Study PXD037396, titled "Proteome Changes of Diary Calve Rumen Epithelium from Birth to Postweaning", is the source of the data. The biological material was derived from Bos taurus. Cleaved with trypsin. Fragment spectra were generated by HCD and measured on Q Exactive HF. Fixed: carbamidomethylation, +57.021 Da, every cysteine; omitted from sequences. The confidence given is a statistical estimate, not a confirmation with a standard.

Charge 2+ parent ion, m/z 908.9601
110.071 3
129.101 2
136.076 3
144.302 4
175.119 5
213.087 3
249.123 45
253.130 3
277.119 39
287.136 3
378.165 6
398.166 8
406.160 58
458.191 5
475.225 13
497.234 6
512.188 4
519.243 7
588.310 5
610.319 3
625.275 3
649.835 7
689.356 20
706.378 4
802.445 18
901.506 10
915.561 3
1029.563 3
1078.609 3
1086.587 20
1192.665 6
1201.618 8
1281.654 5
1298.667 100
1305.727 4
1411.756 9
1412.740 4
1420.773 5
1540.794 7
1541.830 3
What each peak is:
m/z 175.119: y1+
m/z 915.561: y9+
m/z 1078.609: y10+
m/z 1192.665: y11+
m/z 1305.727: y12+
m/z 1420.773: y13+
m/z 512.188: b5+
m/z 625.275: b6+
m/z 1540.794: y14-NH3+
m/z 110.071: imm. H
m/z 136.076: imm. Y
Candidate sequences: {"MAGHDINYLALSGVLSR": 0.90}
Modified residues: none | Molecular formula: C79H129N23O24S | Precursor error: -13.5 ppm | Bond coverage: 6 of 16 | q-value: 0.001 | Order not shown by the fragments: M1-H4, L9-S16